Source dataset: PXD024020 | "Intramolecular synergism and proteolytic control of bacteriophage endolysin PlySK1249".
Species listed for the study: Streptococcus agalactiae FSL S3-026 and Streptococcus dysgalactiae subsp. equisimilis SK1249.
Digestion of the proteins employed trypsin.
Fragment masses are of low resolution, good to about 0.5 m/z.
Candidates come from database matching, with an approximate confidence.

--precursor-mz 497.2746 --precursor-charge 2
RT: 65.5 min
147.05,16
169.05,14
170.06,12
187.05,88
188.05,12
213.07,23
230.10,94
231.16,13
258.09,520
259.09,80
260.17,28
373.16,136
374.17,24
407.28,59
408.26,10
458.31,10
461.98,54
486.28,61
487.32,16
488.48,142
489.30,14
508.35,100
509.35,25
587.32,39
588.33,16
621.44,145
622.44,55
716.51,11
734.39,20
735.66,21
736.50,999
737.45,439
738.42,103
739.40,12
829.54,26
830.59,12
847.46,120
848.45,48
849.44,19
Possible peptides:
1. AWDLTFIK [99%]
Chemical formula: C49H72N10O12 | Theoretical neutral mass: 992.5331 Da | Precursor error: +1.5 ppm | Explained intensity: 87% | Cleavages seen: 7 of 7 | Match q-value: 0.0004 | Observed mass: 992.535 Da
Peak assignments:
230.10 a2
258.09 b2
373.16 b3
374.17 b3 13C
407.28 y3
408.26 y3 13C
461.98 y7^2
486.28 b4
487.32 b4 13C
488.48 p-18^2
508.35 y4
509.35 y4 13C
587.32 b5
588.33 b5 13C
621.44 y5
622.44 y5 13C
734.39 b6
736.50 y6
737.45 y6 13C
829.54 b7-18
830.59 b7-18 13C
847.46 b7
848.45 b7 13C